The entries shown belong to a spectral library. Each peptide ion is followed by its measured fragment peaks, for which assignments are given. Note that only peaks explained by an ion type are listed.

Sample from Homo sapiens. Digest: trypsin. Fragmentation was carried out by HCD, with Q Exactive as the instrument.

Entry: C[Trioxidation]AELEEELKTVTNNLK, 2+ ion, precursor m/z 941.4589
[765.920 100] [y13(2+)] / [830.440 88] [y14(2+)] / [789.444 85] [y7] / [709.378 85] [y12(2+)] / [352.080 78] [b3] / [917.539 64] [y8] / [589.329 58] [y5] / [865.960 47] [y15(2+)] / [644.857 46] [y11(2+)] / [1030.623 44] [y9] /
[1288.707 33] [y11] / [1159.667 32] [y10] / [147.112 31] [y1] / [129.102 30] [y1-H2O] / [465.164 29] [b4] / [688.397 29] [y6] / [821.435 27] [y14-H2O(2+)] / [243.133 25] [internal-EL] / [700.373 23] [y12-H2O(2+)] / [488.281 22] [y4] /
[259.092 20] [internal-EE] / [594.205 20] [b5] / [372.176 20] [internal-ELE] / [260.196 19] [y2] / [388.134 18] [internal-EEE] / [501.217 17] [internal-ELEE] / [374.239 16] [y3] / [1417.749 16] [y12] / [130.086 14] [y1-NH3] / [635.852 14] [y11-H2O(2+)] /
[437.169 13] [a4] / [102.055 11] [immonium E] / [771.435 11] [y7-H2O] / [215.139 11] [internal-EL-CO] / [757.413 11] [y13-NH3(2+)] / [723.247 10] [b6] / [1271.675 10] [y11-NH3] / [370.123 10] [internal-EEE-H2O] / [772.421 10] [y7-NH3] / [242.186 9] [y2-H2O] /
[241.081 8] [internal-EE-H2O] / [857.454 8] [y15-NH3(2+)] / [756.916 8] [y13-H2O(2+)] / [900.508 8] [y8-NH3] / [354.165 8] [internal-ELE-H2O] / [580.337 7] [y10(2+)] / [515.815 7] [y9(2+)] / [330.141 6] [internal-TNN] / [1142.628 6] [y10-NH3] / [852.290 6] [b7] /
[357.212 6] [y3-NH3] / [471.255 6] [y4-NH3] / [1013.598 6] [y9-NH3] / [201.087 6] [internal-AE] / [1400.725 6] [y12-NH3] / [223.038 6] [b2] / [932.951 6] [prec-NH3(2+)] / [572.303 5] [y5-NH3] / [1270.700 5] [y11-H2O]
ID confidence: very likely

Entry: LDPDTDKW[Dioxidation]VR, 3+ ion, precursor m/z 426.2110
[524.755 100] [y8(2+)] / [836.423 44] [y6] / [951.451 44] [y7] / [201.123 35] [a2] / [620.350 34] [y4] / [476.229 31] [y7(2+)] / [213.087 29] [internal-DP] / [735.376 25] [y5] / [175.119 24] [y1] / [418.716 23] [y6(2+)] /
[185.092 21] [internal-DP-CO] / [515.750 20] [y8-H2O(2+)] / [229.118 19] [b2] / [492.255 18] [y3] / [475.229 14] [y3-NH3] / [350.172 13] [y8(3+)] / [429.161 10] [internal-DPDT] / [582.268 8] [y9(2+)] / [933.441 6] [y7-H2O] / [274.187 6] [y2] /
[310.679 6] [y4(2+)] / [467.223 6] [y7-H2O(2+)] / [409.711 5] [y6-H2O(2+)] / [934.429 5] [y7-NH3] / [314.134 5] [internal-PDT] / [189.087 4] [internal-DT-CO] / [217.081 4] [internal-DT] / [819.401 3] [y6-NH3] / [368.192 3] [y5(2+)] / [328.112 3] [internal-DPD] /
[818.407 3] [y6-H2O] / [573.758 3] [y9-NH3(2+)]
ID confidence: very likely